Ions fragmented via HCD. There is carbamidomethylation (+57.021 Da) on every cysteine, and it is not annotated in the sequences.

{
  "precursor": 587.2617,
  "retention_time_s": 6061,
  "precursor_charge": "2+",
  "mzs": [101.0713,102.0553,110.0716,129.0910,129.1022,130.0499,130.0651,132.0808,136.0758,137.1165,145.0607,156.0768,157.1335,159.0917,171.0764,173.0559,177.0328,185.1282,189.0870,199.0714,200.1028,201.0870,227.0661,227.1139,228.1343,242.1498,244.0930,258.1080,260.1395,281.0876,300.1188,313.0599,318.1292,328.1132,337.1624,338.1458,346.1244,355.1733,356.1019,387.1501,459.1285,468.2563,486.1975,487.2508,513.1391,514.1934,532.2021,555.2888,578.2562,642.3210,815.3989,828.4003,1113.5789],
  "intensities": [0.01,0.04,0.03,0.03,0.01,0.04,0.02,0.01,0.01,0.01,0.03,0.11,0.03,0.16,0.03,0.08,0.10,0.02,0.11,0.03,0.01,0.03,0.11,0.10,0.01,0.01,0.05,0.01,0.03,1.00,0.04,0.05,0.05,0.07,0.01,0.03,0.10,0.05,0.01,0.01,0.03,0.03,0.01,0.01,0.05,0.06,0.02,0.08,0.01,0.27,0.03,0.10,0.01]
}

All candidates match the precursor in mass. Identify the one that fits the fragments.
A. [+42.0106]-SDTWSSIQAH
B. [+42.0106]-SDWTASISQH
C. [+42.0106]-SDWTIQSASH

The answer is A, [+42.0106]-SDTWSSIQAH. Count of matched b and y ions: 10 for A, 4 for B and 4 for C.

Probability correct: 99%
Explained peaks: 101.0713 imm(Q) | 102.0553 a1 | 110.0716 imm(H) | 130.0499 b1 | 156.0768 y1 | 159.0917 imm(W) | 200.1028 internal-QA | 227.0661 b2-H2O | 227.1139 y2 | 242.1498 internal-IQ | 318.1292 a3 | 328.1132 b3-H2O | 337.1624 y3-H2O | 338.1458 y3-NH3 | 346.1244 b3 | 355.1733 y3 | 468.2563 y4 | 514.1934 b4-H2O | 532.2021 b4 | 555.2888 y5 | 578.2562 precursor-H2O^2 | 642.3210 y6 | 828.4003 y7